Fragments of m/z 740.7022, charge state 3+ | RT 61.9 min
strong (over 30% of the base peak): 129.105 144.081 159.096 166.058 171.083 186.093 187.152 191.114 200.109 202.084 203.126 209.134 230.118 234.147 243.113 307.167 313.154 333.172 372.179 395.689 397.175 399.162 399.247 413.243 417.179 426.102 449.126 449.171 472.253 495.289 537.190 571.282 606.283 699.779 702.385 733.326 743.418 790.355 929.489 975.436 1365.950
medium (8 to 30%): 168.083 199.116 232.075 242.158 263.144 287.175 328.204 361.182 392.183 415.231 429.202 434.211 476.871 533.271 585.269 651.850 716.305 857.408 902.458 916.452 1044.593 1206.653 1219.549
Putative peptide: VYVESAQLLGGQGQGQGGGSGDR, low, 60%
Interpreted peaks:
| m/z | ion |
|---|---|
| 790.355 | y9+ |
| 733.326 | y8+ |
| 975.436 | y11+ |
| 417.179 | y4-NH3+ |
| 395.689 | y9++ |
| 434.211 | y4+ |
| 263.144 | b2+ |
| 716.305 | y8-NH3+ |

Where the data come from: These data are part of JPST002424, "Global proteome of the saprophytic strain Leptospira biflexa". The proteins were cleaved with trypsin. The peptides were measured on Q Exactive.